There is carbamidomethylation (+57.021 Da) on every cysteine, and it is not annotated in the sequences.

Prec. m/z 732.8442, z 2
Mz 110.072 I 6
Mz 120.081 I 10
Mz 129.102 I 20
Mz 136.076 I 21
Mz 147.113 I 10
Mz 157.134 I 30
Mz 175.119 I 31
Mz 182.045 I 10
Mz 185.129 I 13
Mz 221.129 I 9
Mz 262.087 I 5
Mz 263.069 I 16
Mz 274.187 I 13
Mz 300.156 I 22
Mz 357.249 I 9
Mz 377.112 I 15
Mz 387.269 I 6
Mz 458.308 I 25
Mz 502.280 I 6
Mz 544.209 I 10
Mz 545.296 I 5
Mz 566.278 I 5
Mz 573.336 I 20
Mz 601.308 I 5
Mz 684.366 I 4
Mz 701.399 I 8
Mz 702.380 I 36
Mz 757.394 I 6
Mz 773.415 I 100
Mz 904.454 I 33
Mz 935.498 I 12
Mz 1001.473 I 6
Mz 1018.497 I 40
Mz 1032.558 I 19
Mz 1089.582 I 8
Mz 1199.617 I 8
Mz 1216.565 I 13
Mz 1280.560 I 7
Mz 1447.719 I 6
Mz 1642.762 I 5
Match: ALDM[Oxidation]NMAEDAIVR
Confidence in the match: high
Runners-up: none in contention
Formula: C59H101N17O22S2; Intensity explained: 70%; From protein: Thiamine thiazole synthase, chloroplastic (LOC100841709, I1GTU4); Location: 259-271; Taxon: Brachypodium distachyon; Order taken from the database: A1-L2
Ion assignments: 175.119 = y1; 274.187 = y2; 387.269 = y3; 458.308 = y4; 573.336 = y5; 702.380 = y6; 773.415 = y7; 904.454 = y8; 1018.497 = y9; 1280.560 = y11; 185.129 = b2; 300.156 = b3; 684.366 = y6-H2O; 1001.473 = y9-NH3; 1216.565 = y11-CH4SO; 544.209 = b5-NH3; 157.134 = a2; 262.087 = int. M[Oxidation]N; 263.069 = int. DM[Oxidation]; 377.112 = int. DM[Oxidation]N

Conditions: Species of origin: Brachypodium distachyon. The sample: material: leaf; health: healthy; extract: co-immunoprecipitation eluate, in-gel trypsin digest. Digest: trypsin. Tandem mass spectra were obtained on Q Exactive HF. Processing: isotope clusters collapsed and converted to charge 1; other peaks left as measured.